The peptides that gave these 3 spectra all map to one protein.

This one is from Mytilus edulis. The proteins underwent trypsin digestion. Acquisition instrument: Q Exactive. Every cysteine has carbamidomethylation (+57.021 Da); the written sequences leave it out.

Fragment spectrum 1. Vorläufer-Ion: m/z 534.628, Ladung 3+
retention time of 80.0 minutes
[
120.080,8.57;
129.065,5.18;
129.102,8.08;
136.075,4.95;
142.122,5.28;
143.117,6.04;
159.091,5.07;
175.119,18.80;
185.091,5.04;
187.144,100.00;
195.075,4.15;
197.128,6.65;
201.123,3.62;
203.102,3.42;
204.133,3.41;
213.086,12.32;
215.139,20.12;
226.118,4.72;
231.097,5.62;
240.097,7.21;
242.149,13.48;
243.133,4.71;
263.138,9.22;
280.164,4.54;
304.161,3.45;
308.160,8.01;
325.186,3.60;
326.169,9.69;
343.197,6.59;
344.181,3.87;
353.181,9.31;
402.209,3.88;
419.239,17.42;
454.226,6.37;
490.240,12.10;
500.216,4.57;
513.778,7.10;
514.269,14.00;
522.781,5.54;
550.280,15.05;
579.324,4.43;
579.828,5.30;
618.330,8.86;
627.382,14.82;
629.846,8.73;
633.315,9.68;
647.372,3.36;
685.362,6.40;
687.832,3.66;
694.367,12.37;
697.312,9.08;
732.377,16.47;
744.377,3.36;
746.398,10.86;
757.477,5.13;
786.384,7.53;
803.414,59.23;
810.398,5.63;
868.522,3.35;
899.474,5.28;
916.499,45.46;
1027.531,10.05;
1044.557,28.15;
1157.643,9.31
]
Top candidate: TLETLQIANKWER
Est. probability: 0.99
Could also be: none in contention
Peak annotations: 159.091 [imm W], 175.119 [y1], 187.144 [a2], 197.128 [b2-H2O], 203.102 [int ET-CO], 213.086 [int ET-H2O], 215.139 [b2], 231.097 [int ET], 242.149 [int LQ], 243.133 [int LE], 304.161 [y2], 325.186 [int TLQ-H2O], 326.169 [b3-H2O], 343.197 [int TLQ], 344.181 [b3], 402.209 [y6²⁺], 490.240 [y3], 513.778 [y8-H2O²⁺], 514.269 [y8-NH3²⁺], 522.781 [y8²⁺], 579.324 [y9²⁺], 579.828 [y9²⁺+i], 618.330 [y4], 629.846 [y10²⁺], 685.362 [y11-H2O²⁺], 694.367 [y11²⁺], 732.377 [y5], 786.384 [y6-NH3], 803.414 [y6], 899.474 [y7-NH3], 916.499 [y7], 1027.531 [y8-NH3], 1044.557 [y8], 1157.643 [y9]

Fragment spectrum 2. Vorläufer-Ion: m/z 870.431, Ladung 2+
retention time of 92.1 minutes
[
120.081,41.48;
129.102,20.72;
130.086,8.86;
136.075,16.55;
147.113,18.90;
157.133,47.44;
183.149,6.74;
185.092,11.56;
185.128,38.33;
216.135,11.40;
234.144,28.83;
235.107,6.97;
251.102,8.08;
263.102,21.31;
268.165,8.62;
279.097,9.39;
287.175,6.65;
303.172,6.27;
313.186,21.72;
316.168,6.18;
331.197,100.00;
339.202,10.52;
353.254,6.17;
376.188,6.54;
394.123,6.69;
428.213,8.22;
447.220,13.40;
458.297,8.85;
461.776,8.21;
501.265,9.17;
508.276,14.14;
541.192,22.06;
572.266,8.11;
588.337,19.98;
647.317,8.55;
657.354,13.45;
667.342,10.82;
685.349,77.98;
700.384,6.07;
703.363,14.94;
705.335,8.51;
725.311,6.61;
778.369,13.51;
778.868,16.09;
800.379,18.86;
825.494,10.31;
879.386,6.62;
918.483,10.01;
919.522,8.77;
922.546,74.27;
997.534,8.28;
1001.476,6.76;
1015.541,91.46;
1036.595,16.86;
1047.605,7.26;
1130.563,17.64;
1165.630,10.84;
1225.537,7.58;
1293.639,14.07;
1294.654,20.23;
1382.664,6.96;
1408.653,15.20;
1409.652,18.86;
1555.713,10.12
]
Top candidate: ALFDYDPSKDSGLPSK
Est. probability: 0.99
Could also be: none in contention
Peak annotations: 120.081 [imm F], 129.102 [y1-H2O], 130.086 [y1-NH3], 136.075 [imm Y], 147.113 [y1], 157.133 [a2], 185.092 [int PS], 185.128 [b2], 216.135 [y2-H2O], 234.144 [y2], 235.107 [int FD-CO], 251.102 [int DY-CO], 263.102 [int FD], 268.165 [int GLP], 279.097 [int DY], 313.186 [y3-H2O], 331.197 [y3], 376.188 [int LFD], 394.123 [int DYD], 428.213 [int DPSK], 447.220 [b4], 508.276 [y10²⁺], 541.192 [int FDYD], 572.266 [int PSKDSG], 588.337 [y6], 647.317 [y12²⁺], 685.349 [y7-H2O], 703.363 [y7], 705.335 [b13²⁺], 725.311 [b6], 778.369 [y14²⁺], 778.868 [y14²⁺+i], 918.483 [y9], 997.534 [y10-H2O], 1015.541 [y10], 1130.563 [y11], 1293.639 [y12], 1294.654 [y12+i], 1408.653 [y13], 1409.652 [b13], 1555.713 [y14]

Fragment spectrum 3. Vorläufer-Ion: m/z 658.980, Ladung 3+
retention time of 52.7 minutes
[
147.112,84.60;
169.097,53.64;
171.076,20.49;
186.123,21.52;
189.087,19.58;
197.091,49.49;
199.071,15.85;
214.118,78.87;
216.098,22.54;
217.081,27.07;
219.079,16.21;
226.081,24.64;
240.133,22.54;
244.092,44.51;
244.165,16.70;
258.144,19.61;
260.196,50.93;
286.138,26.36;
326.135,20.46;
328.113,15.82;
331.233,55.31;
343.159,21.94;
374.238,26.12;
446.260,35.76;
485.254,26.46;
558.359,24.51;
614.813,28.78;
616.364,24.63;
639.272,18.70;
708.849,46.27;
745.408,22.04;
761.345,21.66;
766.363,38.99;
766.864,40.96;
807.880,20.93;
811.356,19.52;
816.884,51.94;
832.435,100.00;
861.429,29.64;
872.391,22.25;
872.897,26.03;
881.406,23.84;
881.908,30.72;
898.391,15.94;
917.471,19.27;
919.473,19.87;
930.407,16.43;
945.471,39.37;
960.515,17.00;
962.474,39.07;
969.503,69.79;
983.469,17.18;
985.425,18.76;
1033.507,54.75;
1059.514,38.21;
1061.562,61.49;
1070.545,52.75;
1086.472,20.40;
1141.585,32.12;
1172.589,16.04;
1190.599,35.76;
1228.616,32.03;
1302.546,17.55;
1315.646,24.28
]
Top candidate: VNETDTSSATHSEAVDALK
Est. probability: 0.99
Could also be: none in contention
Peak annotations: 147.112 [y1], 171.076 [int TS-H2O], 186.123 [a2], 189.087 [int TS], 197.091 [b2-NH3], 199.071 [int TD-H2O], 214.118 [b2], 216.098 [int NE-CO], 217.081 [int TD], 226.081 [int NE-H2O], 244.092 [int NE], 260.196 [y2], 286.138 [int AVD], 326.135 [b3-NH3], 331.233 [y3], 343.159 [b3], 446.260 [y4], 485.254 [y9²⁺], 614.813 [y12²⁺], 616.364 [y6], 708.849 [y14²⁺], 745.408 [y7], 766.363 [y15²⁺], 766.864 [y15²⁺+i], 807.880 [y16-H2O²⁺], 816.884 [y16²⁺], 832.435 [y8], 872.897 [y17-NH3²⁺], 881.406 [y17²⁺], 881.908 [y17²⁺+i], 969.503 [y9], 1070.545 [y10], 1141.585 [y11], 1228.616 [y12], 1315.646 [y13]
Probable second peptide in the scan: KETCEIAINIK/2 at m/z 659.85, with 258.144 [b2], 374.238 [y3], 558.359 [y5], 761.345 [b6], 945.471 [b8], 960.515 [y8], 1059.514 [b9], 1061.562 [y9], 1172.589 [b10], 1190.599 [y10]

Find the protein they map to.
DLG1 (MEDL_20733, A0A8S3RHZ5).

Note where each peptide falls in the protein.
TLETLQIANKWER (71-83), VNETDTSSATHSEAVDALK (237-255), ALFDYDPSKDSGLPSK (547-562).

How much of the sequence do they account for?
They account for 48 of the protein's 886 residues (5%).